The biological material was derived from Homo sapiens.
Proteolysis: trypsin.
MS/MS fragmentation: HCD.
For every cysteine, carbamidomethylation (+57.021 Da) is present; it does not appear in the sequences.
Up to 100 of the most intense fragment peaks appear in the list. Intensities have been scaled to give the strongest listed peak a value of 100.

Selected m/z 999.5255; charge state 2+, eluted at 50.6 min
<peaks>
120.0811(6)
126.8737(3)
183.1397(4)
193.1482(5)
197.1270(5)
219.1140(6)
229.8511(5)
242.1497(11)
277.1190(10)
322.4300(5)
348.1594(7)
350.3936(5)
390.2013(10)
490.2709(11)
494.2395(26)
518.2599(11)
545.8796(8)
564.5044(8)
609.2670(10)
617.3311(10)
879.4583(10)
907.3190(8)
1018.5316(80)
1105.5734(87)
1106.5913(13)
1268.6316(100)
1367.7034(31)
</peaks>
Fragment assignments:
| m/z | ion |
|---|---|
| 494.2395 | y4 |
| 609.2670 | y5 |
| 1018.5316 | y9 |
| 1105.5734 | y10 |
| 1268.6316 | y11 |
| 1367.7034 | y12 |
| 242.1497 | b3 |
| 518.2599 | b5 |
| 219.1140 | int(AF) |
| 277.1190 | int(FE) |
| 390.2013 | int(FEL) |
| 120.0811 | imm(F) |
Rank 1: GLAFELVYSPAIKDSTMR (prob. 90%)
Mods: none | Chemical formula: C90H144N22O27S | Calculated mass: 1997.0292 Da | Mass error: +3.6 ppm | Intensity explained: 78% | Bonds covered: 8 of 17 | Stretches of unproven order: G1-A3, F4-E5, P10-K13, S15-R18